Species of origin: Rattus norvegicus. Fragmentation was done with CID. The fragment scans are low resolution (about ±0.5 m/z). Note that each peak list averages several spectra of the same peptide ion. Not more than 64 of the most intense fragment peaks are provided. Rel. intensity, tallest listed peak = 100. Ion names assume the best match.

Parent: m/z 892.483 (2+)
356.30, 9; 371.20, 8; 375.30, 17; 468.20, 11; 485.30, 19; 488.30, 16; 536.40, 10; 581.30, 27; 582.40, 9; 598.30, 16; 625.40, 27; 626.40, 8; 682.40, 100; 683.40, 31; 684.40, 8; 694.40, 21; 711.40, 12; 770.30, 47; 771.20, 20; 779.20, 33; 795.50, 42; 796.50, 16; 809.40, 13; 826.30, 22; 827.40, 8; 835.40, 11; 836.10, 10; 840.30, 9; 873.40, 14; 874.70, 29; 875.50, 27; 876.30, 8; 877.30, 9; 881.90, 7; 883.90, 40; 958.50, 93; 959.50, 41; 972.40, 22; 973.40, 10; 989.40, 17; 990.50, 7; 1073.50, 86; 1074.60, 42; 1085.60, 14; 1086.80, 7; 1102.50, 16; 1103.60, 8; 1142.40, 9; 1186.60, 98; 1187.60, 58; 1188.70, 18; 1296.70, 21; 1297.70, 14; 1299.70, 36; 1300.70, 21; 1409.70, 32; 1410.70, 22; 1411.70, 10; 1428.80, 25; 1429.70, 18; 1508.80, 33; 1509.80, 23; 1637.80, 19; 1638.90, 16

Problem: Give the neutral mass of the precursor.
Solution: 1782.951 Da, calculated as (m/z − 1.00728) × 2.

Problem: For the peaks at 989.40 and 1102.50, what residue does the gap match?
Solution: The spacing of 113.10 matches leucine or isoleucine (L/I), whose residue mass is 113.08.

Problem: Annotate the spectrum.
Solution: y3 +VEK 375.30 | y4 +I 488.30 | y5 +H 625.40 | y6 +G 682.40 | y7 +I 795.50 | y8 +Y 958.50 | y9 +D 1073.50 | y10 +L 1186.60 | y11 +I 1299.70 | y12 +E 1428.80 | y13++ +Q 779.20 | y14++ +L 835.40 | b3 +NLQ 356.30 | b4 +E 485.30 | b5 +I 598.30 | b6 +L 711.40 | b8 +DY 989.40 | b9 +I 1102.50 | b11 +GH 1296.70 | b12 +I 1409.70 | b13 +V 1508.80 | b14 +E 1637.80 | b4-NH3 468.20 | b5-NH3 581.30 | b6-NH3 694.40 | b7-NH3 809.40 | b8-NH3 972.40 | b9-NH3 1085.60 | precursor-H2O++ 883.90 | b5-NH3 iso1 582.40 | y5 iso1 626.40 | y6 iso1 683.40 | y7 iso1 796.50 | y8 iso1 959.50 | b8-NH3 iso1 973.40 | b8 iso1 990.50 | y9 iso1 1074.60 | b9 iso1 1103.60 | y10 iso1 1187.60 | b11 iso1 1297.70 | y11 iso1 1300.70 | y12 iso1 1429.70 | b13 iso1 1509.80 | b14 iso1 1638.90

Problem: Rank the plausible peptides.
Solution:
1. NLQEILDYIGHIVEK, probability 0.99

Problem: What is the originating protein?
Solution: Cytochrome P450 2B1 (Cyp2b1, P00176), residues 237 to 251; it is shared, with other genes numbering 1.

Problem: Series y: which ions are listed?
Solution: y3, y4, y5, y6, y7, y8, y9, y10, y11, y12, y13 and y14.

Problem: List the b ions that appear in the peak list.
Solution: b3, b4, b5, b6, b8, b9, b11, b12, b13 and b14.